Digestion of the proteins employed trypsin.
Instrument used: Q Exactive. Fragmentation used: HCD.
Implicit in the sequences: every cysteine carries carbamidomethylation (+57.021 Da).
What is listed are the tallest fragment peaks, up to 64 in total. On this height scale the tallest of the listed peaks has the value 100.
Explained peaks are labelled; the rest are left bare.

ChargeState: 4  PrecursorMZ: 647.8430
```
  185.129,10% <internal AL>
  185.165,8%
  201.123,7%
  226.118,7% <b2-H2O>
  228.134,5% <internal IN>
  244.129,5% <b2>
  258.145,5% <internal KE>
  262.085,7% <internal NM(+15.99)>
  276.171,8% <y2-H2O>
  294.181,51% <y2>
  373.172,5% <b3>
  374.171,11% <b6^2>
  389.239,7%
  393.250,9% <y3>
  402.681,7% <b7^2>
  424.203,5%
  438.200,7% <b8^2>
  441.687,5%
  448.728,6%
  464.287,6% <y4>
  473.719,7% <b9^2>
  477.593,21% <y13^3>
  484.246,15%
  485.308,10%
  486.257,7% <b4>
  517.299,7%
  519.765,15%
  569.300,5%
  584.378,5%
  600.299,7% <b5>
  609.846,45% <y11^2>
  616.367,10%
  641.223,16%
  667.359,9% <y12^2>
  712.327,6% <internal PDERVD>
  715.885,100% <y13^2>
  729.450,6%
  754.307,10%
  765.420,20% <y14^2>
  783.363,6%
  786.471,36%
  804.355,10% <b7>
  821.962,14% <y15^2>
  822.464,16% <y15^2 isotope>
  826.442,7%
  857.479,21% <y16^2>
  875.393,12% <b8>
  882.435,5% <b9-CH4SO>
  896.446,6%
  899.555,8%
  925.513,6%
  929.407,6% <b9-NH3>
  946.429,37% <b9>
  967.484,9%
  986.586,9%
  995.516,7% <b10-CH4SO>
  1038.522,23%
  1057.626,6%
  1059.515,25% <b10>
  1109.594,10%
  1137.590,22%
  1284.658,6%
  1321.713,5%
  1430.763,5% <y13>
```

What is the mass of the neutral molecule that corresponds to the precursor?
2587.343 Da, obtained as 4 × (m/z − 1.00728).

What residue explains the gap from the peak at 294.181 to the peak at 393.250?
The step is 99.069; valine (V) has residue mass 99.068 and matches it.

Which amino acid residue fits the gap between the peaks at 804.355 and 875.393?
A residue mass of 71.037, that of alanine (A), matches the observed gap of 71.038.

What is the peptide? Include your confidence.
DKEINM(+15.99)GAALVPDERVDALAAVFK
Est. probability: 0.99

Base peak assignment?
The peak at m/z 715.885 belongs to y13^2, i.e. the last 13 residues (PDERVDALAAVFK), charge 2+.